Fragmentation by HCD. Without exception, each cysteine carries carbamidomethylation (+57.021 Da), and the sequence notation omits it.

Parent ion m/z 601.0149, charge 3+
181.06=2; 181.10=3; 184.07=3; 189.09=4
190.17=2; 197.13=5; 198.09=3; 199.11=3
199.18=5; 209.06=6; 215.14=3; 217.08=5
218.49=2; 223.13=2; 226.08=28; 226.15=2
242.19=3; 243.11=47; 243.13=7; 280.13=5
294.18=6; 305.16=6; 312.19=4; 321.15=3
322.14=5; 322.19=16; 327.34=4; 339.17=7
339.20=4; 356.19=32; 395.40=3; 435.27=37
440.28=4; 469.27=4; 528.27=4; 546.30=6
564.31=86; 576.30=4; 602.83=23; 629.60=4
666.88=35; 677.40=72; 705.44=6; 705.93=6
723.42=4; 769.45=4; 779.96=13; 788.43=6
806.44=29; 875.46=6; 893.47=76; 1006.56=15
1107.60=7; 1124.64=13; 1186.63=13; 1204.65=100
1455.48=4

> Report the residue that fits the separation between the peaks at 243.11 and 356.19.
The step is 113.08; leucine or isoleucine (L/I) has residue mass 113.08 and matches it.

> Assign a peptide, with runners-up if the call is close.
NQLLKPTLSEIELFR
Confidence in the match: 99%

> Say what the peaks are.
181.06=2 [none]; 181.10=3 [PT-H2O internal]; 184.07=3 [none]; 189.09=4 [SE-CO internal]
190.17=2 [none]; 197.13=5 [TL-H2O internal]; 198.09=3 [none]; 199.11=3 [PT internal]
199.18=5 [none]; 209.06=6 [none]; 215.14=3 [TL internal]; 217.08=5 [SE internal]
218.49=2 [none]; 223.13=2 [none]; 226.08=28 [b2-NH3]; 226.15=2 [none]
242.19=3 [LK internal]; 243.11=47 [b2]; 243.13=7 [EI internal]; 280.13=5 [none]
294.18=6 [PTL-H2O internal]; 305.16=6 [y2-NH3]; 312.19=4 [PTL internal]; 321.15=3 [none]
322.14=5 [none]; 322.19=16 [y2]; 327.34=4 [none]; 339.17=7 [b3-NH3]
339.20=4 [y5++]; 356.19=32 [b3]; 395.40=3 [none]; 435.27=37 [y3]
440.28=4 [LKPT internal]; 469.27=4 [b4]; 528.27=4 [PTLSE internal]; 546.30=6 [y4-H2O]
564.31=86 [y4]; 576.30=4 [none]; 602.83=23 [y10++]; 629.60=4 [none]
666.88=35 [y11++]; 677.40=72 [y5]; 705.44=6 [none]; 705.93=6 [none]
723.42=4 [y12++]; 769.45=4 [none]; 779.96=13 [y13++]; 788.43=6 [y6-H2O]
806.44=29 [y6]; 875.46=6 [y7-H2O]; 893.47=76 [y7]; 1006.56=15 [y8]
1107.60=7 [y9]; 1124.64=13 [b10]; 1186.63=13 [y10-H2O]; 1204.65=100 [y10]
1455.48=4 [none]

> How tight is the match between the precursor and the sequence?
Calculated m/z 601.0121 implies an error of +4.6 ppm.

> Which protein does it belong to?
U5 small nuclear ribonucleoprotein 200 kDa helicase (SNRNP200, O75643), residues 1002 to 1016.

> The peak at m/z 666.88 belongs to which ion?
Assignment for m/z 666.88: y11++, i.e. the last 11 residues (KPTLSEIELFR), charge 2+.

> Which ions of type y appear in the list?
y2, y3, y4, y5, y6, y7, y8, y9, y10, y11, y12 and y13.